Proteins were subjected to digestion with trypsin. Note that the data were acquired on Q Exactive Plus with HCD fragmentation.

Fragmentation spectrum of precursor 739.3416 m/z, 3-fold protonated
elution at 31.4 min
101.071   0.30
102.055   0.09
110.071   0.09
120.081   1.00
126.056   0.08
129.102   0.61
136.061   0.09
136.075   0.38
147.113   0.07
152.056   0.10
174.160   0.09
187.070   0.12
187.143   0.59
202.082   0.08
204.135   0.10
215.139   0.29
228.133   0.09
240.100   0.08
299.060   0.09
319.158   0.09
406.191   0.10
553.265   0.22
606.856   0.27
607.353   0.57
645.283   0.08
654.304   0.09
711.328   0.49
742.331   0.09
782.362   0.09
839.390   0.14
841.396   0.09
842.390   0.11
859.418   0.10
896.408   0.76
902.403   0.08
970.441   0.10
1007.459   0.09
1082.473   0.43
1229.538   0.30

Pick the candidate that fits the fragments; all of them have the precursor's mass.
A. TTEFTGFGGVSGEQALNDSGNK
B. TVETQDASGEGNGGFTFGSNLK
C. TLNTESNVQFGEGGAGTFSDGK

Option C, TLNTESNVQFGEGGAGTFSDGK.

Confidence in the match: secure, 99%
Assignments:
ion	m/z
imm Q	101.071
imm E	102.055
imm F	120.081
y1-H2O	129.102
y1	147.113
GE internal	187.070
a2	187.143
SN internal	202.082
y2	204.135
b2	215.139
LN internal	228.133
y3	319.158
y4	406.191
y5	553.265
y6	654.304
y7	711.328
b7-H2O	742.331
y8	782.362
y9	839.390
b8-H2O	841.396
b8-NH3	842.390
b8	859.418
y10	896.408
b9-NH3	970.441
y11-H2O	1007.459
y12	1082.473
y13	1229.538